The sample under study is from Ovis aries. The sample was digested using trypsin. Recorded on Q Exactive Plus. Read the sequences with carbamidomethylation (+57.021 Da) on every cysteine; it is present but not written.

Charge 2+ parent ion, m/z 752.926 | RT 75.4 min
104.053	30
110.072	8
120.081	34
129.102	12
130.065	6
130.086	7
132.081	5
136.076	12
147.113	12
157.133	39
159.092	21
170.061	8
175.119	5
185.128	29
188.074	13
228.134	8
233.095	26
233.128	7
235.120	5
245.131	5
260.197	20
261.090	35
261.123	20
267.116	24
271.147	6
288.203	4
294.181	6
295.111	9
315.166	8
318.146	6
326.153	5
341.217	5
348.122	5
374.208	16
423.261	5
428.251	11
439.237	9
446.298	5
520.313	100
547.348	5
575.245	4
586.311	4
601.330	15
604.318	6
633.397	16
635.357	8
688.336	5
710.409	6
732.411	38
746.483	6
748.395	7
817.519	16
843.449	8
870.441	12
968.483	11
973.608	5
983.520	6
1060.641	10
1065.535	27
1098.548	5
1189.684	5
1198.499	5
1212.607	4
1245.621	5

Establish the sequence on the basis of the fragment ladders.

Precursor neutral mass is 1503.837 Da (m/z 752.926, charge state 2+).

The y series goes from the C-terminus, and its starting value is water plus a proton (19.018):
y1 147.113: +128.095 = K
y2 260.197: +113.084 = L/I
y3 423.261: +163.064 = Y
y4 520.313: +97.052 = P
y5 633.397: +113.084 = L/I
y6 746.483: +113.086 = L/I
y7 817.519: +71.036 = A
y(n) 973.608: +156.089 = a gap that could be R, or G + V
y(n) 1060.641: +87.033 = S
y(n) 1189.684: +129.043 = E
From the last y ion up to MH+: 315.16 = a stretch that the mass alone does not identify

b ions, from the N-terminus, starting at a proton (1.007):
b2 185.128: +184.121 = a gap that could be A + L/I
b(n) 688.336: +503.208 = a stretch that the mass alone does not identify

From b 185.128, y 1189.684 and the neutral mass: 131.04 = M

Together the steps give [gap 184.121]MES[gap 156.089]ALLPYLK, with each open stretch written as its mass. Any L could be I.

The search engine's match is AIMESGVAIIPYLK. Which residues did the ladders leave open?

AI accounts for the 184.121 gap (calc. 184.121).
GV accounts for the 156.089 gap (calc. 156.090).
The whole peptide comes to 1503.837 Da, against 1503.837 measured.

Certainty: 0.99
Fragment ions: y4 = 520.31, a2 = 157.13, immonium M = 104.05, b2 = 185.13, y2 = 260.20, y7 = 817.52, internal IPY = 374.21, y5 = 633.40, immonium Y = 136.08, y1-H2O = 129.10, y1 = 147.11, y10 = 1060.64, internal SGVA = 315.17, internal GVA = 228.13, y1-NH3 = 130.09, y6 = 746.48, y3 = 423.26, y9 = 973.61, internal MES = 348.12, internal GVAI = 341.22, b7 = 688.34, y11 = 1189.68
Probably mixed in: MYFPGYFPSELR (2+, m/z 753.86): y1 = 175.12, y2 = 288.20, b2 = 295.11, y5 = 601.33, y6 = 748.40, y8 = 968.48, y9 = 1065.54, y10 = 1212.61